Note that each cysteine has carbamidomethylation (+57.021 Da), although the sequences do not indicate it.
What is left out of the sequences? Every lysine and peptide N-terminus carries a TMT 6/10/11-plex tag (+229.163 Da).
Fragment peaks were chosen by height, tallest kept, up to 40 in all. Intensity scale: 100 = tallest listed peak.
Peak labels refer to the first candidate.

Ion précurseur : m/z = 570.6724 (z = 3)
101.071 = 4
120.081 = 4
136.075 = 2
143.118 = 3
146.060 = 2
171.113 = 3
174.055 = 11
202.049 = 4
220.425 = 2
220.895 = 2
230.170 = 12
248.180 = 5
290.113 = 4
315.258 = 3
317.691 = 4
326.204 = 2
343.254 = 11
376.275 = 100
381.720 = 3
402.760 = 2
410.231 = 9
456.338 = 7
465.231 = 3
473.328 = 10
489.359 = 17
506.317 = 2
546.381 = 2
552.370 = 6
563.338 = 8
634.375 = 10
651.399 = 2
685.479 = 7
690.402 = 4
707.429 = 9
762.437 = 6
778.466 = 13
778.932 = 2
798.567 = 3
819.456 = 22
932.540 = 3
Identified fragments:
* 376.275 = y1
* 489.359 = y2
* 707.429 = y3
* 778.466 = y4
* 343.254 = b1
* 506.317 = b2
* 563.338 = b3
* 634.375 = b4
* 762.437 = b5
* 819.456 = b6
* 932.540 = b7
* 690.402 = y3-NH3
* 315.258 = a1
* 143.118 = internal-GL-CO
* 171.113 = internal-GL
* 290.113 = internal-AW[Dioxidation]
* 101.071 = imm. Q
* 136.075 = imm. Y
* 230.170 = whole tag
Possible sequences: {"IYGAQGLAW[Dioxidation]IK": "90%"}
Elemental formula: C75[13C]8H130N16[15N]2O20
Calculated monoisotopic mass: 1708.9918 Da
Share of listed intensity explained: 72%
Bond coverage: 10 of 10
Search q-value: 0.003
From protein: Aspartate--tRNA(Asp/Asn) ligase (aspS, A0A6P1ZJT6)
Order not shown by the fragments: none

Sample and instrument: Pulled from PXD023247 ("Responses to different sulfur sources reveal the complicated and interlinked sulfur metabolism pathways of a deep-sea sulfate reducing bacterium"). The sample analysed here came from Oceanidesulfovibrio marinus. Recorded for this sample: run type: fraction series; strain: CS1; material: cells. The protease used was trypsin. MS instrument: Q Exactive Plus | fragmentation: HCD.